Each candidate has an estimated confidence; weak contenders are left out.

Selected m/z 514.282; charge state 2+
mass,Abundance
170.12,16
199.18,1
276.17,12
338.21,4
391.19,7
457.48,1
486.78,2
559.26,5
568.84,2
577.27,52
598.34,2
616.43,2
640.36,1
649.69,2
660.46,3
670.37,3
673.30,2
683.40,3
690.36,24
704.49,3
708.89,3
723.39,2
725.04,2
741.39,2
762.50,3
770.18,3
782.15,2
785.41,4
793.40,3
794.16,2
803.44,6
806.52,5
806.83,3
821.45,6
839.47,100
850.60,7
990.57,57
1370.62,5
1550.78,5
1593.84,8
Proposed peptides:
1) (-17.03)-QLLIWDTR 0.99
Mods: cyclisation to pyroglutamate on the N-terminus
Formula: C48H74N12O13
Explained intensity: 29%
Backbone bonds with an ion: 5 of 7
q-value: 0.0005
Protein match: Histone-binding protein RBBP4-like N-terminal domain-containing protein (LOC112274671, A9RJC1)
Taxon: Physcomitrium patens
Observed mass: 1026.549 Da
Matched peaks: y2 (276.17); b3 (338.21); y3 (391.19); y4-H2O (559.26); y4 (577.27); y5 (690.36); y6 (803.44)

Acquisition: The sample analysed here came from Physcomitrium patens. Digested with trypsin. Data acquired on LTQ Orbitrap Velos.